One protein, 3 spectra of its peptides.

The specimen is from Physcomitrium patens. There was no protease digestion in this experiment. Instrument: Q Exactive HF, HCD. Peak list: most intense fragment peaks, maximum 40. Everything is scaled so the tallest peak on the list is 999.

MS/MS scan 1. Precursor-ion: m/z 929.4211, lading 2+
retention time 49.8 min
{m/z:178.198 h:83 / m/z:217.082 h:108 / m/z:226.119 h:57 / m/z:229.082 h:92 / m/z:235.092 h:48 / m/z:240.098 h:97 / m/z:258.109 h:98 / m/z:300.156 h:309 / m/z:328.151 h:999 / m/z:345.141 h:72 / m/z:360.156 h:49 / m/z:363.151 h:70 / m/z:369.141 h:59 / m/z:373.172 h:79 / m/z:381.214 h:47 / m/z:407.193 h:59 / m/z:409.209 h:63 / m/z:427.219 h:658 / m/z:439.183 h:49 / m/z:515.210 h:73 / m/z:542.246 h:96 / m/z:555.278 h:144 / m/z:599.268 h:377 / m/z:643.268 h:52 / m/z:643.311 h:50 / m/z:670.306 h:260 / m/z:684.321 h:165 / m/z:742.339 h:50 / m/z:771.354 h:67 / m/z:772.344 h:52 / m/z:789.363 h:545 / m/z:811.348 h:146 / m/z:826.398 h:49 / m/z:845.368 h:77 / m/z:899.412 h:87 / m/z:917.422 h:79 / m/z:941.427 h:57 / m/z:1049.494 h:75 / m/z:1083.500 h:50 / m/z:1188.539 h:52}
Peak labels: 328.15 -> b3; 427.22 -> b4; 789.36 -> y7; 599.27 -> b6; 300.16 -> a3; 670.31 -> b7; 684.32 -> int(PTVEQE); 555.28 -> int(PTVEQ); 217.08 -> y2-18; 258.11 -> int(EQ); 240.10 -> int(EQ-18); 542.25 -> b5; 229.08 -> b2; 899.41 -> y8-18; 917.42 -> y8; 345.14 -> y3-18; 363.15 -> y3; 771.35 -> y7-18; 409.21 -> b4-18; 226.12 -> int(QP); 941.43 -> b10; 772.34 -> y7-17; 1188.54 -> y11; 235.09 -> y2
Best candidate: [Acetyl]-ADVVDGAGDVQPTVEQES
Chance of being right: 99%

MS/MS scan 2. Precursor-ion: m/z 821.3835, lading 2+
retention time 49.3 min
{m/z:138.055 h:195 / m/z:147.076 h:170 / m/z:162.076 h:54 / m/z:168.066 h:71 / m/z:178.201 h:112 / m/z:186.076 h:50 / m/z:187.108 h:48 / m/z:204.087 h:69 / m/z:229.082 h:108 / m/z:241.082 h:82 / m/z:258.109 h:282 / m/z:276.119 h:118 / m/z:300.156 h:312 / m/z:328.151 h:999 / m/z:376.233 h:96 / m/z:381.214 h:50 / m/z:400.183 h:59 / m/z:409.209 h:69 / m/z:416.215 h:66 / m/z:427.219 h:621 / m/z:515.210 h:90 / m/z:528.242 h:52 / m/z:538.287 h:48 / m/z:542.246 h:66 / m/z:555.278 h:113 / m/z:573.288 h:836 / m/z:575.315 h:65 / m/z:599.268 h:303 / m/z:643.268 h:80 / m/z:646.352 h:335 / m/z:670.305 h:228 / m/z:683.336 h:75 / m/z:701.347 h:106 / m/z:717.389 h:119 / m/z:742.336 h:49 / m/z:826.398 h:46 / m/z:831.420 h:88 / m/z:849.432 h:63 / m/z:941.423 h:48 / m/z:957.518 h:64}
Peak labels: 328.15 -> b3; 573.29 -> y5; 427.22 -> b4; 300.16 -> a3; 599.27 -> b6; 258.11 -> y2-18; 670.31 -> b7; 147.08 -> y1; 276.12 -> y2; 555.28 -> y5-18; 229.08 -> b2; 701.35 -> y6; 683.34 -> y6-18; 409.21 -> b4-18; 542.25 -> b5; 400.18 -> int(GDVQ); 941.42 -> b10
Best candidate: [Acetyl]-ADVVDGAGDVQPTVEQ
Chance of being right: 99%

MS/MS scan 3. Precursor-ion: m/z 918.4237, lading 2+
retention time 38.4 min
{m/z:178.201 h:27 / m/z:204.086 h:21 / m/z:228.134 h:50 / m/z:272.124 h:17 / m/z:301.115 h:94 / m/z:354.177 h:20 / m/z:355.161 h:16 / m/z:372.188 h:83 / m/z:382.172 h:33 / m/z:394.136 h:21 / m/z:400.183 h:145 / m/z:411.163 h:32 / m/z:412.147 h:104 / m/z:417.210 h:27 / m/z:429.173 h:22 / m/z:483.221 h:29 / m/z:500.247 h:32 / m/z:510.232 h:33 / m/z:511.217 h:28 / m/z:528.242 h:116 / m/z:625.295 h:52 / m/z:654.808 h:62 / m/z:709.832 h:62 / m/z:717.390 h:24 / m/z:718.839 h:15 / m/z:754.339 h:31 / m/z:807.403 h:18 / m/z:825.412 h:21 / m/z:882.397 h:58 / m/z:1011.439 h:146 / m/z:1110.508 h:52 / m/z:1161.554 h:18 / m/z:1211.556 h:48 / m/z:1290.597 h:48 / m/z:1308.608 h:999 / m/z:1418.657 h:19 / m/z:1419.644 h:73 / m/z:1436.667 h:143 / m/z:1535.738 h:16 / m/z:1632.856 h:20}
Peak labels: 1308.61 -> y11; 1011.44 -> y8; 400.18 -> b5; 1436.67 -> y12; 528.24 -> b6; 301.12 -> b4; 372.19 -> a5; 1419.64 -> y12-17; 709.83 -> y12-18^2; 654.81 -> y11^2; 882.40 -> y7; 625.30 -> b7; 1110.51 -> y9; 228.13 -> int(VQ); 1211.56 -> b12; 1290.60 -> y11-18; 510.23 -> b6-18; 382.17 -> b5-18; 500.25 -> a6; 754.34 -> y6; 511.22 -> b6-17; 825.41 -> b9; 1418.66 -> y12-18; 807.40 -> b9-18; 272.12 -> int(GDV); 1535.74 -> y13; 718.84 -> y12^2
Best candidate: GAGDVQPTVEQESRSFE
Chance of being right: 99%

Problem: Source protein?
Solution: Uncharacterized protein (LOC112283890, A0A2K1KEL5).

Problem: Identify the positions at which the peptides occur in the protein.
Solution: ADVVDGAGDVQPTVEQ (2-17), ADVVDGAGDVQPTVEQES (2-19), GAGDVQPTVEQESRSFE (7-23).

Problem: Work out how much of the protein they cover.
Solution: In residues: 22 of 210, or 10%.